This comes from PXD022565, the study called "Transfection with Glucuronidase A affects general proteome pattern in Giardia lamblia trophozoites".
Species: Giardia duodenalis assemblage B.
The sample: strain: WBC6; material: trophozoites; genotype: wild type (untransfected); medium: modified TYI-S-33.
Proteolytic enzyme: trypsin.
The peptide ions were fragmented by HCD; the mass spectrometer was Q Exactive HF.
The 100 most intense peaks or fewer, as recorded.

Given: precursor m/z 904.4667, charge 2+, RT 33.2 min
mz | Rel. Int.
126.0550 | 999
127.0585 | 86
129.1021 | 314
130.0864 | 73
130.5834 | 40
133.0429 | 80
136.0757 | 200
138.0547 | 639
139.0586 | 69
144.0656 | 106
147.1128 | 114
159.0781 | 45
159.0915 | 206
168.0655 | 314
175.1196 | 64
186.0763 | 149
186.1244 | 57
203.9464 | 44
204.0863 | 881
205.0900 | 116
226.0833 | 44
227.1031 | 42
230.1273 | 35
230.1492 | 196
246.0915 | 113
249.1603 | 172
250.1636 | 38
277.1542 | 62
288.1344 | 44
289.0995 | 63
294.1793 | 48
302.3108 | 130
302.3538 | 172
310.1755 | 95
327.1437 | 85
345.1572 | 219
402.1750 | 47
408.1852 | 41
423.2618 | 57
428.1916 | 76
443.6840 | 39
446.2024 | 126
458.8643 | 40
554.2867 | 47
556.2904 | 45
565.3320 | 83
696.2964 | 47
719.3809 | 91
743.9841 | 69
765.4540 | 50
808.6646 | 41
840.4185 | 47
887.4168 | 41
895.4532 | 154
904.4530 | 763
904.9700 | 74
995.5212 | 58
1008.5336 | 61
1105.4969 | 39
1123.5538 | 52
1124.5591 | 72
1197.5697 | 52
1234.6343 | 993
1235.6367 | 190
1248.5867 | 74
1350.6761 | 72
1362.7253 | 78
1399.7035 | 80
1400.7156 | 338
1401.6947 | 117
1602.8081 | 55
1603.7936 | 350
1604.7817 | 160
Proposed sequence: GTWTKPELPIMHGNAR
Estimated probability: 0.99
Theoretical neutral mass: 1806.9199 Da
Error: -0.6 ppm
Fragment matches: 175.1196 -> y1; 554.2867 -> y5; 895.4532 -> y8; 1008.5336 -> y9; 1234.6343 -> y11; 1362.7253 -> y12; 159.0781 -> b2; 345.1572 -> b3; 446.2024 -> b4; 327.1437 -> b3-H2O; 428.1916 -> b4-H2O; 556.2904 -> b5-H2O; 159.0915 -> imm. W; 1235.6367 -> y11 isotope